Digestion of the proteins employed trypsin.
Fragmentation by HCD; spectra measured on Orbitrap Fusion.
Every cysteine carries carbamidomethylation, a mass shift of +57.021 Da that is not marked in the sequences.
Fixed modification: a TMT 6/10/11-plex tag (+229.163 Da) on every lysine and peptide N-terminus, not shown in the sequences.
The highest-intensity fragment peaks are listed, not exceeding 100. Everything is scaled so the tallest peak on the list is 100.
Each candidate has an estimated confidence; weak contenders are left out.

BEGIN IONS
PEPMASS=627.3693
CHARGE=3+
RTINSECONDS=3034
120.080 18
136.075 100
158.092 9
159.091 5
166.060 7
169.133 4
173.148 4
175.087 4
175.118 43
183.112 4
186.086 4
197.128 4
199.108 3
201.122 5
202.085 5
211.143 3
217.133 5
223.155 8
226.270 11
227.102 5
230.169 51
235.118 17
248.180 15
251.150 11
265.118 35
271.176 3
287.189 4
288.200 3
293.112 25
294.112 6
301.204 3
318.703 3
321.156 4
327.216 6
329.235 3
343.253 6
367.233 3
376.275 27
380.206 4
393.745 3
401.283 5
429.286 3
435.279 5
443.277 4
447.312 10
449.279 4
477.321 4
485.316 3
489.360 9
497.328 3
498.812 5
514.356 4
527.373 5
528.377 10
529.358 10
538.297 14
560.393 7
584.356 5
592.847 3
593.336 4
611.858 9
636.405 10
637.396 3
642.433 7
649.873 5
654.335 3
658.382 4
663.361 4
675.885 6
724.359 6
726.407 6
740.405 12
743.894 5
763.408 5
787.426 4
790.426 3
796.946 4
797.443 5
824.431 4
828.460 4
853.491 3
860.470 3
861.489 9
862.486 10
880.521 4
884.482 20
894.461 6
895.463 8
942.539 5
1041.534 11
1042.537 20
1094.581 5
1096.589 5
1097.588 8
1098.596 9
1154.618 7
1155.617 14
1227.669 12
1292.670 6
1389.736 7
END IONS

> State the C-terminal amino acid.
Arginine (R).

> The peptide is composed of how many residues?
It has 14 residues.

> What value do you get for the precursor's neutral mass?
From (m/z − 1.00728) × 3 we get 1879.086 Da.

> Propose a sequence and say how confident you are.
GPLRPFVPEQELLR, confident

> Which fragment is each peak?
- 120.080: F immonium
- 158.092: y1-NH3
- 175.118: y1
- 230.169: whole tag
- 271.176: y2-NH3
- 287.189: b1
- 288.200: y2
- 318.703: b4-NH3++
- 327.216: b4++
- 367.233: b5-NH3++
- 401.283: y3
- 449.279: b6++
- 497.328: b3
- 498.812: b7++
- 611.858: b9++
- 636.405: b4-NH3
- 658.382: y5
- 675.885: b10++
- 740.405: b11++
- 787.426: y6
- 796.946: b12++
- 797.443: y13++
- 853.491: b13++
- 880.521: b6-NH3
- 884.482: y7
- 1227.669: y10

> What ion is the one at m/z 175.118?
Identity of m/z 175.118: y1 - the last residue (R), charge 1+.

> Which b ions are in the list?
b1, b3, b4, b6, b7, b9, b10, b11, b12 and b13.

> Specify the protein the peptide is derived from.
Alpha-tubulin N-acetyltransferase 1 (ATAT1, Q5SQI0), residues 280 to 293.

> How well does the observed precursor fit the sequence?
Theoretical m/z 627.3700; mass error -1.2 ppm.